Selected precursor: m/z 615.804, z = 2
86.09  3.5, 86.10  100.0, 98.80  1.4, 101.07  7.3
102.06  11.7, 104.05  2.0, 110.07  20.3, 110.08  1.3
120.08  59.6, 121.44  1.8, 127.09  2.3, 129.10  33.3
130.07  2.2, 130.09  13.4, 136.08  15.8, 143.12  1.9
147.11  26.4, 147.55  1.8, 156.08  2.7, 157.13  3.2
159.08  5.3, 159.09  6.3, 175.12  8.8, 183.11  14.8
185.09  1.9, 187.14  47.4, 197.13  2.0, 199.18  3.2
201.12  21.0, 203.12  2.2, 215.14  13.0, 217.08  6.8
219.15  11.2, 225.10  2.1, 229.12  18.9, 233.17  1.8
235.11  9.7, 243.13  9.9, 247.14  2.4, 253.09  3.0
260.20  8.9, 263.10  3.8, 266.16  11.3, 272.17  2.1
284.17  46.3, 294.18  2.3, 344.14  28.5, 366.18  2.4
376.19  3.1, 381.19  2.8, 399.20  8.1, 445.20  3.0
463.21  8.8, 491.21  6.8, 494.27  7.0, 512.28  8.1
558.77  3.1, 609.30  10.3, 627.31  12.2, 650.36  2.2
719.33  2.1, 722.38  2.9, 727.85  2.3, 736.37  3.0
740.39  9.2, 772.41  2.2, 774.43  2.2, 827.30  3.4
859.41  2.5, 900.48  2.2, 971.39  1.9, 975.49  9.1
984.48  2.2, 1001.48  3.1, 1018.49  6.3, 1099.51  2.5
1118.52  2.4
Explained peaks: 86.10 -> imm(L/I) | 110.07 -> imm(H) | 120.08 -> imm(F) | 129.10 -> y1-H2O | 130.09 -> y1-NH3 | 147.11 -> y1 | 201.12 -> a2 | 225.10 -> int(N(deam)H-CO) | 229.12 -> b2 | 235.11 -> int(DF-CO) | 253.09 -> int(N(deam)H) | 263.10 -> int(DF) | 266.16 -> y2-H2O | 284.17 -> y2 | 344.14 -> b3 | 366.18 -> int(LN(deam)H) | 376.19 -> int(DFL) | 381.19 -> y3-H2O | 399.20 -> y3 | 463.21 -> a4 | 491.21 -> b4 | 494.27 -> y4-H2O | 512.28 -> y4 | 609.30 -> y5-H2O | 627.31 -> y5 | 719.33 -> b6 | 722.38 -> y6-H2O | 740.39 -> y6 | 984.48 -> y8-H2O | 1099.51 -> y9-H2O
Peptide candidates:
1. LDDFLDLN(deam)HK (confident, 99%)
Mods: deamidation on N8
Formula: C55H83N13O19
Calculated mass: 1229.5928 Da
Protein: Ubiquitin-like domain-containing CTD phosphatase 1 (UBLCP1, Q8WVY7)
Protein's organism: Homo sapiens
Precursor neutral mass: 1229.593 Da
Residues whose order the peaks leave open: L1-D2

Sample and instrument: The sample under study is from Homo sapiens. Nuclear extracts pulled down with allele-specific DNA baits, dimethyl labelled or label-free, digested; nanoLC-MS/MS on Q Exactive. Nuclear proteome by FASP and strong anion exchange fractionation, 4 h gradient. Recorded for this sample: strain: LoVo. Digestion enzyme: trypsin. The experiment used HCD for fragmentation.